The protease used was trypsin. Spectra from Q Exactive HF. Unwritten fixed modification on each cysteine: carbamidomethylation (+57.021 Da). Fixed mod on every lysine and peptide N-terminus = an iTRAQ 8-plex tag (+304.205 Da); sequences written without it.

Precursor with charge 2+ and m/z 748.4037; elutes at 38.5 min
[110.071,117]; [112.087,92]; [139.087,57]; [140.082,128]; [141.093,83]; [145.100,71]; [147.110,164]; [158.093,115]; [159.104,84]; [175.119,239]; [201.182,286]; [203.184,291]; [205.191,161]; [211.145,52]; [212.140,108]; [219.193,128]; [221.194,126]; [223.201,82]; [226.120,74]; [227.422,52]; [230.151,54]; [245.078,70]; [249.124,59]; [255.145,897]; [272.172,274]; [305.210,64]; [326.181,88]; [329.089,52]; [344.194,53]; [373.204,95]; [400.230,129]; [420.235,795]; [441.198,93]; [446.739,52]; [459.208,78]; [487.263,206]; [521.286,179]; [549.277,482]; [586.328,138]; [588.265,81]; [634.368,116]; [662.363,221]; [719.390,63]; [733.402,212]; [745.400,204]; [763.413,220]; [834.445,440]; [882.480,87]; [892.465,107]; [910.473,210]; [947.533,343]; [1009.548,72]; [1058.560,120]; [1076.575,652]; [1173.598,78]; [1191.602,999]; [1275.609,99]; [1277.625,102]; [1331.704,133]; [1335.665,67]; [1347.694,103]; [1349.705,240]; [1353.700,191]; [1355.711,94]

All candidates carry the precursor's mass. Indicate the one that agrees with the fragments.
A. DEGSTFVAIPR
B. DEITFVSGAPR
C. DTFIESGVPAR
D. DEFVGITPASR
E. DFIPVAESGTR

Choose B, DEITFVSGAPR. Looking at matched b and y ions, we get 6 for A, 15 for B, 6 for C, 5 for D and 4 for E.

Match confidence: firm, 99%
Marked peaks:
175.12 y1
272.17 y2
400.23 y4
487.26 y5
586.33 y6
733.40 y7
834.45 y8
947.53 y9
1076.58 y10
420.24 b1
549.28 b2
662.36 b3
763.41 b4
910.47 b5
1009.55 b6
158.09 y1-NH3
255.15 y2-NH3
326.18 y3-NH3
1058.56 y10-H2O
745.40 b4-H2O
892.47 b5-H2O
521.29 a2
634.37 a3
226.12 GAP internal
249.12 TF internal
112.09 imm. R-NH3
305.21 intact tag